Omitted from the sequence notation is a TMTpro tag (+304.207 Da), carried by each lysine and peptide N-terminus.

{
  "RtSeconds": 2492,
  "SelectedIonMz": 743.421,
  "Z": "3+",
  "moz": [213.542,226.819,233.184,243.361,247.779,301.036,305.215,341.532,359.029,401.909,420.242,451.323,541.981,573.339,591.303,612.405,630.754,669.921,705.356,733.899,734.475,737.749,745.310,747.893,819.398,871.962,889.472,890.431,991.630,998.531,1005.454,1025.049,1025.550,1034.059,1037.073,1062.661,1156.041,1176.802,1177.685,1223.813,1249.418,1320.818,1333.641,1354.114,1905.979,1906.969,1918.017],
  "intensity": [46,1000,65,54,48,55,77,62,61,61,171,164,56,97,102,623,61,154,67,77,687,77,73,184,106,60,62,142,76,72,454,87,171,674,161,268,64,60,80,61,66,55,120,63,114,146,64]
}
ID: DGNNNAN[Deamidated]GKPSVK (secure, 99%)
Mods: deamidation on N7 | Chemical formula: C76[13C]21H161N21[15N]6O31 | Monoisotopic mass: 2227.2378 Da | Intensity explained: 43% | Cleavages seen: 8 of 12 | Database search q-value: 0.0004 | From protein: DUF4476 domain-containing protein (Bd0078, Q6MRK0) | Location: 28-40 | Measured neutral mass: 2227.241 Da
Ion assignments: 305.215 = whole tag, 420.242 = b1, 451.323 = y1, 591.303 = b3, 612.405 = y6++, 669.921 = y7++, 705.356 = b4, 734.475 = y4, 737.749 = p-NH3+++, 747.893 = b9++, 819.398 = b5, 889.472 = b12++, 890.431 = b6, 1005.454 = b7, 1223.813 = y6, 1320.818 = y7-H2O

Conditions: Proteins were proteolysed with trypsin. These spectra were measured on Orbitrap Fusion Lumos.